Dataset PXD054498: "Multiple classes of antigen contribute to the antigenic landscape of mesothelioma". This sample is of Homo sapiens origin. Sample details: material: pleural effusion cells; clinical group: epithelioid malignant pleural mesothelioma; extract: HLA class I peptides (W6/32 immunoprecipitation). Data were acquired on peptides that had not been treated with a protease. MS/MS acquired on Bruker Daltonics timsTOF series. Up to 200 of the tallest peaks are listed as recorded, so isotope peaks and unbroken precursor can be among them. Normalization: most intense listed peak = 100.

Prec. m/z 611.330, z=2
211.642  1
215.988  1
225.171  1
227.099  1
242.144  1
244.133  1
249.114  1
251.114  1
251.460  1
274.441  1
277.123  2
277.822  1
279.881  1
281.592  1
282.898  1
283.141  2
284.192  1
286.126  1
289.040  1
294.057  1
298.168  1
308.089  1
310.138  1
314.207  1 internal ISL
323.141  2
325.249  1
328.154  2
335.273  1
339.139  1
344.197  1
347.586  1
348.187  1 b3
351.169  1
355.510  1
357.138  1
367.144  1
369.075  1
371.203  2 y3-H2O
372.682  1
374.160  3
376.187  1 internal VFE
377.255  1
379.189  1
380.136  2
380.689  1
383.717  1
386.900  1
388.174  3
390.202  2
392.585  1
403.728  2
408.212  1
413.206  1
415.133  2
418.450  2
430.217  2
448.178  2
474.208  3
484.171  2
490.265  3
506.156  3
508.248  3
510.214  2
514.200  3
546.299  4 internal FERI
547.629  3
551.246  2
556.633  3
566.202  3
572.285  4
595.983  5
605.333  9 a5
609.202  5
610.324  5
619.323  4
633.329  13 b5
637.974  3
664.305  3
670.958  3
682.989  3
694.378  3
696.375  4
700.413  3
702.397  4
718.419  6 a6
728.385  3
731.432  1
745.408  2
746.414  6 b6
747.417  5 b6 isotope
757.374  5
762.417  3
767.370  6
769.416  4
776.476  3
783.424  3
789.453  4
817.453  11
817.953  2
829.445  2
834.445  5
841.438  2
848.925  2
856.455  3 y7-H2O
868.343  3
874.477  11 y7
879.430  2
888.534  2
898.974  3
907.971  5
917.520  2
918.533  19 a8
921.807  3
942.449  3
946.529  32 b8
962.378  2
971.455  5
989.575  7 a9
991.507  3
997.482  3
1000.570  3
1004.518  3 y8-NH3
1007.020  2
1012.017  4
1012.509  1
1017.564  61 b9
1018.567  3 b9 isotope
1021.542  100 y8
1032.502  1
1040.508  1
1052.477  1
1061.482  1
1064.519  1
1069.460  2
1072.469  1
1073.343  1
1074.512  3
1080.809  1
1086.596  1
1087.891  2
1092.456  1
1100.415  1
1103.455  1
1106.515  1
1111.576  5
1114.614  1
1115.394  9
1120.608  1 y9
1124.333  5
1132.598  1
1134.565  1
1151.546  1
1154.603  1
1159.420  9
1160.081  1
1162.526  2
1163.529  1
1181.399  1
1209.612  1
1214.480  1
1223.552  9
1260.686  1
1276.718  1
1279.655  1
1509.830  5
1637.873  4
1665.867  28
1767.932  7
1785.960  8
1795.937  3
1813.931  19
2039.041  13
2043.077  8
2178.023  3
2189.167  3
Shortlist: {"TVFERISLAW": "99%"}
Modified residues: none
Share of listed intensity explained: 41%
Cleavages seen: 7 of 9
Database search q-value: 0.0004
Protein match: GATOR2 complex protein MIOS (MIOS, Q9NXC5)
Position in protein: 351-360
Taxon: Homo sapiens
Observed mass: 1220.645 Da
Order not fixed by the main ion series: E4-R5, S7-L8